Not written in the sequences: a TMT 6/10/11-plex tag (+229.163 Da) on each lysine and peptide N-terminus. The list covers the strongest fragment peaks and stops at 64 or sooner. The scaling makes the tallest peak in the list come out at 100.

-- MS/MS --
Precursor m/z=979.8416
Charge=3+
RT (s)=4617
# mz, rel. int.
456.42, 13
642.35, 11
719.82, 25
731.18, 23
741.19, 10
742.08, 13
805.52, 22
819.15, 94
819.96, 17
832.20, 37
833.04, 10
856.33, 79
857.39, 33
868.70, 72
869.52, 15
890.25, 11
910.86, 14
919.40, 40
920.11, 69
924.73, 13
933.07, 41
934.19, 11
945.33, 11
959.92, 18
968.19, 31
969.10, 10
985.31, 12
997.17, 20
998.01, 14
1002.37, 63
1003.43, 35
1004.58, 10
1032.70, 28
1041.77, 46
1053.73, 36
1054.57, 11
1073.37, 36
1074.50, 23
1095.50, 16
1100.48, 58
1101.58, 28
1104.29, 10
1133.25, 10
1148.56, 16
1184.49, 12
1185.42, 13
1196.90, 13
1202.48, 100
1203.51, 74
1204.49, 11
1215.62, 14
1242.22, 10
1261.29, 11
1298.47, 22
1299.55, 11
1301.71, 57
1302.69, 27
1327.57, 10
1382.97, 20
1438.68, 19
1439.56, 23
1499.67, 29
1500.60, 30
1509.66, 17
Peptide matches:
  ILWVDEN(+0.98)NLTAHVEAGITGQELER (highly likely, 95%)
Modifications: deamidation on N7
Precursor mass error: -1.8 ppm
Intensity explained: 74%
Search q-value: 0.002
Residues whose order the peaks leave open: L2-W3, V4-D5, E6-N7, N8-L9, G19-E21, L22-R24
What each peak is: 642.35 [b3 or y12-18^2] | 719.82 [y13^2] | 731.18 [y6] | 819.15 [b12^2] | 832.20 [y7] | 833.04 [y7 iso1] | 856.33 [b5] | 857.39 [b5 iso1] | 868.70 [b13^2] | 919.40 [y17^2] | 933.07 [b14^2] | 945.33 [y8] | 985.31 [b6 or y9-17] | 997.17 [b16^2] | 1002.37 [y9] | 1003.43 [y9 iso1] | 1041.77 [y19^2] | 1053.73 [b17^2] | 1073.37 [y10] | 1074.50 [y10 iso1] | 1100.48 [b7] | 1101.58 [b7 iso1] | 1104.29 [b18^2] | 1148.56 [y21^2] | 1184.49 [y11-18] | 1185.42 [y11-17] | 1202.48 [y11] | 1203.51 [y11 iso1] | 1261.29 [b21^2] | 1298.47 [y23^2] | 1301.71 [y12] | 1302.69 [y12 iso1] | 1327.57 [b9] | 1438.68 [y13] | 1499.67 [b11] | 1500.60 [b11 iso1] | 1509.66 [y14]

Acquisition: The analysed material came from Homo sapiens. Sample conditions: material: nuclear lysate; extract: streptavidin enrichment of biotin-tagged chromatin proteins. Proteolytic enzyme: trypsin. The fragmentation method was CID, and the measurements were made on LTQ Orbitrap. Fragment tolerance: 0.5 m/z.